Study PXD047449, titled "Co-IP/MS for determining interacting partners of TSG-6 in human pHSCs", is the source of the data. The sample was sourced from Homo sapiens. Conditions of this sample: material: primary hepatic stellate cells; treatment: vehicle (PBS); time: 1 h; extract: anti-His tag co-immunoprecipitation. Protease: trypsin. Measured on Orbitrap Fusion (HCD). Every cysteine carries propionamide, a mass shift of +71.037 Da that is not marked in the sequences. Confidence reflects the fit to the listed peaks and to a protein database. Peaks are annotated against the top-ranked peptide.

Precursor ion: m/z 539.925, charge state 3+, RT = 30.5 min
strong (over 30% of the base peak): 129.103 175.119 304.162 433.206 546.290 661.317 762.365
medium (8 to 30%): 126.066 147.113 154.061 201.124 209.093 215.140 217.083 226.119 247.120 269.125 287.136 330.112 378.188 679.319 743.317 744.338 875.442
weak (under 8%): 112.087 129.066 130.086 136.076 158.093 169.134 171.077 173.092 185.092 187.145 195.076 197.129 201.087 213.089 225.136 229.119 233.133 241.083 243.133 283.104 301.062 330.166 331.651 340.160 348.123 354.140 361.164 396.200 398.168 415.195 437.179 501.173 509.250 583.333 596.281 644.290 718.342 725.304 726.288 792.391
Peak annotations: 175.119 [y1 +R]; 304.162 [y2 +E]; 433.206 [y3 +E]; 546.290 [y4 +L]; 661.317 [y5 +D]; 762.365 [y6 +T]; 875.442 [y7 +I]; 396.200 [b3 +NKH(+15.99)]; 596.281 [b5 +EA]; 743.317 [b6 +M(+15.99)]; 158.093 [y1-NH3]; 287.136 [y2-NH3]; 415.195 [y3-H2O]; 644.290 [y5-NH3]; 225.136 [b2-H2O]; 226.119 [b2-NH3]; 378.188 [b3-H2O]; 679.319 [b6-CH4SO]; 725.304 [b6-H2O]; 726.288 [b6-NH3]; 173.092 [EA-CO internal]; 187.145 [IT-CO internal]; 197.129 [IT-H2O internal]; 201.087 [EA internal]; 201.124 [DL-CO internal]; 215.140 [IT internal]; 217.083 [TD internal]; 229.119 [DL internal]; 243.133 [LE internal]; 283.104 [H(+15.99)E internal]; 330.112 [EAM(+15.99)-H2O internal]; 330.166 [ITD internal]; 348.123 [EAM(+15.99) internal]; 354.140 [H(+15.99)EA internal]; 112.087 [Imm-R-NH3]
Suggested sequence: NKH(+15.99)EAM(+15.99)ITDLEER (70%)
Precursor neutral mass: 1616.753 Da